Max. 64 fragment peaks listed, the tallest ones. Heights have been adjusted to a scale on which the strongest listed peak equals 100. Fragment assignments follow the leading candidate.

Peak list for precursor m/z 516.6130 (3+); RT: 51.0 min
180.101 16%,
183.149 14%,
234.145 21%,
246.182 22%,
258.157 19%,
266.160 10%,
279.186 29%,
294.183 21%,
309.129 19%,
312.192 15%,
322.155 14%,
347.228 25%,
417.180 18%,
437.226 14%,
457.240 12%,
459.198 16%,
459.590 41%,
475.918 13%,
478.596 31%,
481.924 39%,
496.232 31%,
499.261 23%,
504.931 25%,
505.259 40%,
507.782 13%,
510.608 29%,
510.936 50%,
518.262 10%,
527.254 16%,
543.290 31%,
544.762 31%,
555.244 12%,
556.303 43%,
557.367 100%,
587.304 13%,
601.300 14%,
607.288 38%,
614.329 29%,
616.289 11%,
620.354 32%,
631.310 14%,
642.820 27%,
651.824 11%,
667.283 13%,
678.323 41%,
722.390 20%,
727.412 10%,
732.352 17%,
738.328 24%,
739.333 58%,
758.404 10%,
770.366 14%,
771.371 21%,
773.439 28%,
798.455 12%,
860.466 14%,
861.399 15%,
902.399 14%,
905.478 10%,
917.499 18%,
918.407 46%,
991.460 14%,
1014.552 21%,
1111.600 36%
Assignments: 246.182: y2, 266.160: int HK, 279.186: y5(2+), 294.183: int PIT-H2O, 309.129: b3, 312.192: int PIT, 347.228: y3, 437.226: b4, 459.590: y13(3+), 478.596: y14(3+), 496.232: b10(2+), 499.261: y10-NH3(2+), 507.782: y10(2+), 510.608: parent-H2O(3+), 510.936: parent-NH3(3+), 544.762: b11(2+), 555.244: int PPGSSE, 556.303: y11(2+), 557.367: y5, 601.300: b12(2+), 620.354: y12(2+), 642.820: b13-H2O(2+), 651.824: b13(2+), 773.439: y7, 860.466: y8, 917.499: y9, 991.460: b10, 1014.552: y10, 1111.600: y11
Match: NGHKPPGSSEPITVK (confident)
Calculated mass: 1546.8104 Da
Intensity explained: 51%

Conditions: The sample under study is from Homo sapiens. Sample conditions: material: cell lysate tryptic digest; method: 1D RP UHPLC-MS/MS, 480 min gradient. The peptide ions were fragmented by HCD.